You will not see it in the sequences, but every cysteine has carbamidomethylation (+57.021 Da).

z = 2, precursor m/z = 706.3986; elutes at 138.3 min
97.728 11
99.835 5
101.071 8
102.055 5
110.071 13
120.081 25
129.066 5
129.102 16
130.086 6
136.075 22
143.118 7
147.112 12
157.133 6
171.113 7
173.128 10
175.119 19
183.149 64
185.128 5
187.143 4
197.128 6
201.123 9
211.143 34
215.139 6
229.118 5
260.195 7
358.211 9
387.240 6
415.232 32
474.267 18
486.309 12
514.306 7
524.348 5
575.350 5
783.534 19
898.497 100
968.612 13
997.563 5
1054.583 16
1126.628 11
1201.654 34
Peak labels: y_1 at 175.119; y_4 at 474.267; y_8 at 898.497; y_9 at 997.563; y_10 at 1054.583; y_11 at 1201.654; b_2 at 211.143; b_3 at 358.211; b_4 at 415.232; b_5 at 514.306; a_2 at 183.149; a_4 at 387.240; a_5 at 486.309; int AV-28 at 143.118; int AV at 171.113; int VP at 197.128; int VE-28 at 201.123; int VE at 229.118; E immonium at 102.055; F immonium at 120.081
Suggested sequence: PIFGVPLVDAVER (confidence 0.99)
Modifications: none | Molecular formula: C66H106N16O18 | Calculated mass: 1410.7871 Da | Share of listed intensity explained: 69% | Protein match: RalA-binding protein 1 (Ralbp1, Q62172) | Residues: 188-200

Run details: The origin of the sample is Mus musculus. The sample: material: whole brain; genotype: wild type (Grb2 fl/fl control). Enzyme: trypsin. The spectra come from Q Exactive Plus, and fragmentation was by HCD.